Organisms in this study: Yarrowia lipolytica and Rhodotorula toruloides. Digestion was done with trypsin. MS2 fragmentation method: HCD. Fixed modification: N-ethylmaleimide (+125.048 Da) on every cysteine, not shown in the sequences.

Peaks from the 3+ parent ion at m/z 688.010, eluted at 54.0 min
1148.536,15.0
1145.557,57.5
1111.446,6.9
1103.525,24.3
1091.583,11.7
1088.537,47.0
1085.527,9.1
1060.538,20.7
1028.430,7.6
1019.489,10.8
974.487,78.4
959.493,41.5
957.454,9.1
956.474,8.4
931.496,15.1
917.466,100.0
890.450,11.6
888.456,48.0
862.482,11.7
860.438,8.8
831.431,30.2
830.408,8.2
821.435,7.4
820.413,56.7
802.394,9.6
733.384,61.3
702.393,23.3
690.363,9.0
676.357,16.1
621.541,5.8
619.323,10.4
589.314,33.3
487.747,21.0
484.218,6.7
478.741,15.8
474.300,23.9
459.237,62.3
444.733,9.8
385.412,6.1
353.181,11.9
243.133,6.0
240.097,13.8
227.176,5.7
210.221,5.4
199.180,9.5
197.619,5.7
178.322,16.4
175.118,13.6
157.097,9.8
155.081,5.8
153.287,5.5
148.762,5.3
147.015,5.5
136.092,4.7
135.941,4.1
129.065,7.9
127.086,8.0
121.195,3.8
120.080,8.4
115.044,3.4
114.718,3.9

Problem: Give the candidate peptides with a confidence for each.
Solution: FRDAVLEGAEGPSGSDSVLR
Match confidence: confident, 99%

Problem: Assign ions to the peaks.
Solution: 917.466 is y9; 974.487 is y10; 459.237 is y9²⁺; 733.384 is y7; 1145.557 is b11; 820.413 is y8; 888.456 is b8; 1088.537 is b10; 959.493 is b9; 589.314 is b5; 831.431 is b7; 1103.525 is y11; 474.300 is y4; 702.393 is b6; 487.747 is y10²⁺; 1060.538 is a10; 676.357 is y6; 478.741 is y10-H2O²⁺; 931.496 is a9; 175.118 is y1; 444.733 is b8²⁺; 802.394 is y8-H2O; 1085.527 is y11-H2O; 957.454 is y10-NH3; 956.474 is y10-H2O; 120.080 is F immonium; 127.086 is internal GP-CO; 129.065 is internal GA; 243.133 is internal LE; 155.081 is internal GP; 136.092 is y2-NH3²⁺